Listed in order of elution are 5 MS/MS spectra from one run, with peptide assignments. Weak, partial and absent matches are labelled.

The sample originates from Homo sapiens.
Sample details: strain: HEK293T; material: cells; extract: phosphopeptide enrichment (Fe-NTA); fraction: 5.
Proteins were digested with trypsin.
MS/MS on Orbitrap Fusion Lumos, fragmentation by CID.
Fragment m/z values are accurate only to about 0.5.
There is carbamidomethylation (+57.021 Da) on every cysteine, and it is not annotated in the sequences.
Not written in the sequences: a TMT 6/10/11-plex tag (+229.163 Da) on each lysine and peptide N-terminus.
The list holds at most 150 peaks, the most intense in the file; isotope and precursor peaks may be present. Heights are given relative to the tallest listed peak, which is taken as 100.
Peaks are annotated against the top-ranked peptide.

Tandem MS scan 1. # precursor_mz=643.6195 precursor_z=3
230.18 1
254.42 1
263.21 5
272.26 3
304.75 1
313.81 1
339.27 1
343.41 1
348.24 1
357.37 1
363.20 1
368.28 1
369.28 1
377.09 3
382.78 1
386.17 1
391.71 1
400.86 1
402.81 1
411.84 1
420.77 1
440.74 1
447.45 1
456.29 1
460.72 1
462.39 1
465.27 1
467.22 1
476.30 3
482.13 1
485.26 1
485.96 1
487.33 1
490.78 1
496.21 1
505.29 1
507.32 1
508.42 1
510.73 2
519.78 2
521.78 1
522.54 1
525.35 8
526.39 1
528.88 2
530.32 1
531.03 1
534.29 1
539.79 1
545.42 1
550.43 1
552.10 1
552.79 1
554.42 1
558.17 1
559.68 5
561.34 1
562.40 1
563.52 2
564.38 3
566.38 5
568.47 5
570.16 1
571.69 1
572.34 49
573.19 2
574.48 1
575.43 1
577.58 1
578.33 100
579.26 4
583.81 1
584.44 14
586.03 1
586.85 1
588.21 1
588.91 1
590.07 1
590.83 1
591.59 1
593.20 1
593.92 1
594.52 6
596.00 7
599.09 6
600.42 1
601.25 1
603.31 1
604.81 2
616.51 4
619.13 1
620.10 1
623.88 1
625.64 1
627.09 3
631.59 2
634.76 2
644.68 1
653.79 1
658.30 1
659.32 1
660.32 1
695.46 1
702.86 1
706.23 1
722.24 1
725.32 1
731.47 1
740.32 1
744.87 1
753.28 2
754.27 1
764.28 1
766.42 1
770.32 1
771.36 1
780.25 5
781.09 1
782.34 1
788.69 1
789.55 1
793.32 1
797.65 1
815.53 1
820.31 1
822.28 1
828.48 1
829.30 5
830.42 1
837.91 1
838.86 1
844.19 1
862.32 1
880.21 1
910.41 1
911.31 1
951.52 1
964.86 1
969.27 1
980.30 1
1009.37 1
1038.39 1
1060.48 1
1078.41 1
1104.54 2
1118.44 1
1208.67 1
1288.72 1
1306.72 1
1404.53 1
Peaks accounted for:
272.26  y2 +PR
525.35  y4 +PR
263.21  y4(2+)
616.51  b4
476.30  b7-H3PO4(2+)
519.78  b8-H3PO4(2+)
780.25  b12-H3PO4(2+)
526.39  y4 13C
Top candidate: LSGEHS[Phospho]ESST[Phospho]PRPR
Estimated confidence: 0.85
Could also be: LSGEHS[Phospho]ESS[Phospho]TPRPR (0.05); LSGEHS[Phospho]ES[Phospho]STPRPR (0.05)
Source protein: Pogo transposable element with ZNF domain (POGZ, Q7Z3K3)
Location: 1359-1372

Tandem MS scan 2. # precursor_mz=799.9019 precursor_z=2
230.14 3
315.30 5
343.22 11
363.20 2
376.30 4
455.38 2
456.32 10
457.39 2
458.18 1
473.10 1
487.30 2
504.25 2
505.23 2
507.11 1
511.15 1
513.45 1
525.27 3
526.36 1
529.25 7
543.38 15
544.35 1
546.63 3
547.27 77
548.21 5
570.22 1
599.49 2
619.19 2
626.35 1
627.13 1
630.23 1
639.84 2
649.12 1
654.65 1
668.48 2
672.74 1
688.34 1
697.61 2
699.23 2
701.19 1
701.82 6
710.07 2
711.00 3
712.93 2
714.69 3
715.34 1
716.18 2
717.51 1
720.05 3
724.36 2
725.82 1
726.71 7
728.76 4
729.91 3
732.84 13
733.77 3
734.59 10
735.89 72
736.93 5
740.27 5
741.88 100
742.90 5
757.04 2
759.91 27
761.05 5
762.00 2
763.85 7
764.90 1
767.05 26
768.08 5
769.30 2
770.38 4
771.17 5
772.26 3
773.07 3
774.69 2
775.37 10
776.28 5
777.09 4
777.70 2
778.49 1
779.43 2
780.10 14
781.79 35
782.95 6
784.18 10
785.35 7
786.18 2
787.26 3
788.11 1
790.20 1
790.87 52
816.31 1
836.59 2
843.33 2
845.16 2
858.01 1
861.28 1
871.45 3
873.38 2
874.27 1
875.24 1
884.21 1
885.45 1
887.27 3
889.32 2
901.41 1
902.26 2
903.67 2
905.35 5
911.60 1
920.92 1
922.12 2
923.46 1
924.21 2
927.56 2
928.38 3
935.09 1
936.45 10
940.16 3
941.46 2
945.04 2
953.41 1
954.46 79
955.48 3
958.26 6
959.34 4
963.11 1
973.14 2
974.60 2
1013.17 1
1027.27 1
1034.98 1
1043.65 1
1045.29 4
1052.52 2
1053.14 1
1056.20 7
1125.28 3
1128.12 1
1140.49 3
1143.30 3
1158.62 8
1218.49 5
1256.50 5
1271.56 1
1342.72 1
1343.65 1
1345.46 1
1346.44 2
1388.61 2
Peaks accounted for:
363.20  y3 +STR
547.27  y5 +PS
902.26  y8 +SST[Phospho]
1256.50  y12
343.22  b1 +I
456.32  b2 +I
543.38  b3 +S
871.45  b7
529.25  y5-H2O
1158.62  y12-H3PO4
525.27  b3-H2O
954.46  b8-H3PO4
1218.49  b10-H2O
315.30  a1
790.87  p-H2O(2+)
457.39  b2 13C
526.36  b3-H2O 13C
544.35  b3 13C
548.21  y5 13C
955.48  b8-H3PO4 13C
Top candidate: IISPGSST[Phospho]PSSTR
Estimated confidence: 0.95
Source protein: Regulation of nuclear pre-mRNA domain-containing protein 2 (RPRD2, Q5VT52)
Location: 756-768

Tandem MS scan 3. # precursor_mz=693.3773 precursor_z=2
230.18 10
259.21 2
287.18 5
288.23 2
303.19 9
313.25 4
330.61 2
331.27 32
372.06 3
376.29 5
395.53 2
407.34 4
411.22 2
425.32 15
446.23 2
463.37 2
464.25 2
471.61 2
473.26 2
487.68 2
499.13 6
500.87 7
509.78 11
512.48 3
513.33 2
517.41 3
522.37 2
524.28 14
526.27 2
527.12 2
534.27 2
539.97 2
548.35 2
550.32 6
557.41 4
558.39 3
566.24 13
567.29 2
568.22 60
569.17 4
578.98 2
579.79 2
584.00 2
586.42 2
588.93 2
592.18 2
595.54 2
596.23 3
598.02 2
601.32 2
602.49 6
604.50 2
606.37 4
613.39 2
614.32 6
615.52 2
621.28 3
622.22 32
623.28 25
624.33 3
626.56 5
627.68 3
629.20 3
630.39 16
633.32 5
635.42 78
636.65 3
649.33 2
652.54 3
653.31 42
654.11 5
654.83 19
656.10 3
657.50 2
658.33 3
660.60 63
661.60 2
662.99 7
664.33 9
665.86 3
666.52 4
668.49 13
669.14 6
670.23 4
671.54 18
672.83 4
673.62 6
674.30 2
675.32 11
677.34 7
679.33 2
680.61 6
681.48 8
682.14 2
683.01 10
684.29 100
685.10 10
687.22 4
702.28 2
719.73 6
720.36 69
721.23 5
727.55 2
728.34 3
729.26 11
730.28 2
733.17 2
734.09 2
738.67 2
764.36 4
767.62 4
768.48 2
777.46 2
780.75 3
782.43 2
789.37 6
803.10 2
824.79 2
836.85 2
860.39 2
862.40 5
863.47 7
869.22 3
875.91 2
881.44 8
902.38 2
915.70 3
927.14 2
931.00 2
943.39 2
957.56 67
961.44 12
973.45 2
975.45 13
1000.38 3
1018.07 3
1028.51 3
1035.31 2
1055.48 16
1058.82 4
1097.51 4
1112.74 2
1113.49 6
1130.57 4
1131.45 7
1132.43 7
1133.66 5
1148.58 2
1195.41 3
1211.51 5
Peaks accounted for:
425.32  y3 +HIR
524.28  y4 +V
720.36  y6 +PV
1055.48  y9 +PAS[Phospho]
331.27  b1 +T
862.40  b6
961.44  b7 +V
1211.51  b9 +HI
789.37  y7-H3PO4
957.56  y9-H3PO4
568.22  b4-H3PO4
764.36  b6-H3PO4
863.47  b7-H3PO4
303.19  a1
684.29  p-H2O(2+)
569.17  b4-H3PO4 13C
721.23  y6 13C
Top candidate: TPAS[Phospho]PVVHIR
Estimated confidence: 0.99
Source protein: Heterogeneous nuclear ribonucleoprotein L (HNRNPL, P14866)
Location: 98-107

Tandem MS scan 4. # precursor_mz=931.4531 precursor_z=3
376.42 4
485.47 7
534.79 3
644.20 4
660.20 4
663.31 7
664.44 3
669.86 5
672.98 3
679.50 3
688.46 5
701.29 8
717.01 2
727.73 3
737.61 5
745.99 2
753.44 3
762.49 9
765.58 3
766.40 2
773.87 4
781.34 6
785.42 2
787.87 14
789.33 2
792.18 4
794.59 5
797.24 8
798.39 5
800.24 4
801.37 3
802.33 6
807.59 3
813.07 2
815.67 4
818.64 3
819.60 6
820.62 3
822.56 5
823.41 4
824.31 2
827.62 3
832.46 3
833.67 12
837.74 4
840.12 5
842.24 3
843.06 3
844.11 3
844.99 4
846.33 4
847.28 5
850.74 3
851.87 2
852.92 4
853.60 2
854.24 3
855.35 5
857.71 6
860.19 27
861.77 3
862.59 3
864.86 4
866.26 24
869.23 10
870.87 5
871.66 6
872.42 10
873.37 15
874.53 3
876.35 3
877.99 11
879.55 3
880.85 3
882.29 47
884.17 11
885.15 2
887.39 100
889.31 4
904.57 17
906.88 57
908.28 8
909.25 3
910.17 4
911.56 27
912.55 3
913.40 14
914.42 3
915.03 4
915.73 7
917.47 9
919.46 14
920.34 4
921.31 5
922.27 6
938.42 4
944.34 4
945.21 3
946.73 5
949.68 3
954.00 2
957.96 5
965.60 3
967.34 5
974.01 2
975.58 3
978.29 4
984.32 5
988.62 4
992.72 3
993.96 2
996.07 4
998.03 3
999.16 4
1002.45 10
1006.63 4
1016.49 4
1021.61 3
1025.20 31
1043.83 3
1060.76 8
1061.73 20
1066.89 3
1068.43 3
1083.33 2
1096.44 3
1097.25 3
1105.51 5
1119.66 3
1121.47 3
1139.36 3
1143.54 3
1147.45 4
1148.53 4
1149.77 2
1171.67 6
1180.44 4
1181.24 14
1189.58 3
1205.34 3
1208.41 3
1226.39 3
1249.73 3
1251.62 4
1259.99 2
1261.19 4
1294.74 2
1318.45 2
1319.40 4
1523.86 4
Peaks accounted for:
701.29  y6
802.33  y7 +T
873.37  y8 +A
1002.45  y9 +E
762.49  y14(2+)
872.42  y16-H2O(2+)
917.47  b7-NH3
911.56  b16-H3PO4(2+)
887.39  b15-NH3(2+) or b15-H2O(2+)
874.53  y8 13C
Top candidate: TATYNGPPAS[Phospho]PSLSHEATPLSQTR
Estimated confidence: 0.45
Could also be: TAT[Phospho]YNGPPASPSLSHEATPLSQTR (0.30); T[Phospho]ATYNGPPASPSLSHEATPLSQTR (0.10); TATYNGPPASPSLS[Phospho]HEATPLSQTR (0.05)
Source protein: MAP/microtubule affinity-regulating kinase 3 (MARK3, P27448)
Location: 574-597

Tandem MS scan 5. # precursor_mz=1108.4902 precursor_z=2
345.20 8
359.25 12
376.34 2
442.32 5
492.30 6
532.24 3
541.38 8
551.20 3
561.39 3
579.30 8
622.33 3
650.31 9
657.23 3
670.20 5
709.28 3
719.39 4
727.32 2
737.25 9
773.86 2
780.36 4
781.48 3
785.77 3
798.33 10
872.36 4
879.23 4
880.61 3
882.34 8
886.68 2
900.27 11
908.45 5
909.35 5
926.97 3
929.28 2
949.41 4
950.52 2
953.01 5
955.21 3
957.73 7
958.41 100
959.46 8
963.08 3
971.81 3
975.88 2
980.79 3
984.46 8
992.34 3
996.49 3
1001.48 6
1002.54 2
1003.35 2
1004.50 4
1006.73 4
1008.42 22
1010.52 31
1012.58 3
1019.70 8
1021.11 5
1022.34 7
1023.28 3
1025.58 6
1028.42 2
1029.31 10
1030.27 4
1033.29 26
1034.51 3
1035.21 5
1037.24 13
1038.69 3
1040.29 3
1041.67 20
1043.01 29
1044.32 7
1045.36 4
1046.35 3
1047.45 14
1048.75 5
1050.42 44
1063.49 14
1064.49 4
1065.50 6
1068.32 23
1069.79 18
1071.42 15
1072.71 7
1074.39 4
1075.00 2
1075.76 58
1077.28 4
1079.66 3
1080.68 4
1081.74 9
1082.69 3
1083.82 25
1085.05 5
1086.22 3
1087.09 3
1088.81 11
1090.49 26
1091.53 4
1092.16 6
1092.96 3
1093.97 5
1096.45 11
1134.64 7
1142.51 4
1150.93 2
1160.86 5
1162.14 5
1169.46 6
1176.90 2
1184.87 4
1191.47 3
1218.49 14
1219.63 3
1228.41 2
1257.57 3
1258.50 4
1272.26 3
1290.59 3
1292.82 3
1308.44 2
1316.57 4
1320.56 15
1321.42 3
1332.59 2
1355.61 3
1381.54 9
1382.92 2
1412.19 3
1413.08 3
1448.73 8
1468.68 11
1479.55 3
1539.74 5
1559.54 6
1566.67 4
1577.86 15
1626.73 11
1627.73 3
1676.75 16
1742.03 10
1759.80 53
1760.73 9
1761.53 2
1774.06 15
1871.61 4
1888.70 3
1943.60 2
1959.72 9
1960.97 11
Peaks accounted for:
359.25  y3 +PSR
1169.46  y10
1316.57  y11 +F
1479.55  y12 +Y
1566.67  y13 +S
345.20  b1 +D
492.30  b2 +F
579.30  b3 +S
650.31  b4 +A
737.25  b5 +S
900.27  b6 +Y
1047.45  b7 +F
1134.64  b8 +S
1191.47  b9 +G
1320.56  b10 +E
1448.73  b11 +Q
1676.75  b13 +EV
442.32  y4-H3PO4
541.38  y5-H3PO4
798.33  y7-H3PO4
1008.42  y8-NH3
984.46  y9-H3PO4
1065.50  y9-NH3
1071.42  y10-H3PO4
1218.49  y11-H3PO4
1381.54  y12-H3PO4
1468.68  y13-H3PO4
1539.74  y14-H3PO4
1626.73  y15-H3PO4
719.39  b5-H2O
882.34  b6-H2O
1759.80  b14-H3PO4
551.20  a3
709.28  a5
872.36  a6
1219.63  y11-H3PO4 13C
1321.42  b10 13C
1627.73  y15-H3PO4 13C
1760.73  b14-H3PO4 13C
Top candidate: DFSASYFSGEQEVT[Phospho]PSR
Estimated confidence: 0.95
Source protein: Centromere protein F (CENPF, P49454)
Location: 240-256